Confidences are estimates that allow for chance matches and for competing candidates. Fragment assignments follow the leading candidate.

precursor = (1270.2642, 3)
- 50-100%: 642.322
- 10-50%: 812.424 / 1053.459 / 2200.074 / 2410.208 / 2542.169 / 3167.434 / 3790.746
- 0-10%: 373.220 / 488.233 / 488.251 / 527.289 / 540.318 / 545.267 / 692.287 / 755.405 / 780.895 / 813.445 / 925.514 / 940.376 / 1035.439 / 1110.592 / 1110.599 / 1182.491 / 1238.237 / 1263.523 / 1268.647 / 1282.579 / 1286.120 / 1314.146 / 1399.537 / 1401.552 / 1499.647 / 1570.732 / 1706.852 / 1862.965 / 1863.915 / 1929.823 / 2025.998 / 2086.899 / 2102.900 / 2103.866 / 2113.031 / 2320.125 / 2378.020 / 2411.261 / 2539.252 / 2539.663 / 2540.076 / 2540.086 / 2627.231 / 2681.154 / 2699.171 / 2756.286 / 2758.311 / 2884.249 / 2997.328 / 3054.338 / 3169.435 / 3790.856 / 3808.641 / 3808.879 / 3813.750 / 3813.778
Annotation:
m/z 373.220: y3+
m/z 488.251: y4+
m/z 527.289: y10++
m/z 545.267: y5+
m/z 642.322: y6+
m/z 692.287: b6+
m/z 755.405: y7+
m/z 812.424: y8+
m/z 925.514: y9+
m/z 940.376: b8+
m/z 1035.439: b9-H2O+
m/z 1053.459: b9+
m/z 1110.592: y11+
m/z 1182.491: b10+
m/z 1268.647: y13+
m/z 1314.146: y25++
m/z 1399.537: b12+
m/z 1706.852: y16+
m/z 1862.965: y18+
m/z 2025.998: y19+
m/z 2102.900: b19+
m/z 2113.031: y20+
m/z 2200.074: y21+
m/z 2378.020: b21+
m/z 2410.208: y23+
m/z 2627.231: y25+
m/z 2681.154: b24-H2O+
m/z 2699.171: b24+
m/z 2756.286: y26+
m/z 2884.249: b26+
m/z 2997.328: b27+
m/z 3054.338: b28+
m/z 3167.434: b29+
Candidate: IDENGYM(ox)TIEGC(cam)PISSYGVFQYSAGQLGLPGDPTR (near certain)
PTMs: oxidation on M7 and carbamidomethylation on C12
Elemental formula: C166H250N42O57S2
Matched intensity: 69%
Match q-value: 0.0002
From protein: Virion protein (A0A6M4B745)
Residues: 8-42
Observed mass: 3807.771 Da

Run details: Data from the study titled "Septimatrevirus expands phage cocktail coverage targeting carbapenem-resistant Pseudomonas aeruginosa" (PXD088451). Enzyme used for proteolysis: trypsin. MS used: timsTOF HT.